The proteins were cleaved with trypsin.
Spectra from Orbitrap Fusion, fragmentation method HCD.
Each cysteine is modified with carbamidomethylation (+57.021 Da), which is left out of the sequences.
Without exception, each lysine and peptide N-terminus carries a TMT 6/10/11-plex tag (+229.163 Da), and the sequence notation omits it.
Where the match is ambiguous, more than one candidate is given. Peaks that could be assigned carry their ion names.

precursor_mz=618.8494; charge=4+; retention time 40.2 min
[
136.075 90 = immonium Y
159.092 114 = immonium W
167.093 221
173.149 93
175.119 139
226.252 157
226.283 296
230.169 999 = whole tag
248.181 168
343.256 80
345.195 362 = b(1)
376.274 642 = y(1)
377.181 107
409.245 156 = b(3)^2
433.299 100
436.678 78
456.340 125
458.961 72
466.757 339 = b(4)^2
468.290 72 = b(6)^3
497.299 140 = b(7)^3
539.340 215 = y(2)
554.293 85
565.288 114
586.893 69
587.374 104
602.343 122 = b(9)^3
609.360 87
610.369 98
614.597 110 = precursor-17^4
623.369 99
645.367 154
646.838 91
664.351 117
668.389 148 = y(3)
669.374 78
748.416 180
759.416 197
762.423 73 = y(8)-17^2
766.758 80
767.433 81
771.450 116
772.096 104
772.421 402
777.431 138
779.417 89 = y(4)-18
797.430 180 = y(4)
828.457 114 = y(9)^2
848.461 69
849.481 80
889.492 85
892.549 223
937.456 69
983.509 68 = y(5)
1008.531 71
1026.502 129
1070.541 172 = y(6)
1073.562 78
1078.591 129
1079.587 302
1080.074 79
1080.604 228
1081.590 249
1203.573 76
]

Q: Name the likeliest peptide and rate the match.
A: DKDDKISWEEYK
How sure: almost certain, 99%

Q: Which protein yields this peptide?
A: Reticulocalbin-1 (RCN1, Q15293), residues 130 to 141.

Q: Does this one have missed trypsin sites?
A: The sequence shows 2: after K2 and K5.

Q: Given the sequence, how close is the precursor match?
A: The calculated m/z is 618.8503, so the error is -1.4 ppm.

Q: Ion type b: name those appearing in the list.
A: b1, b3, b4, b6, b7 and b9.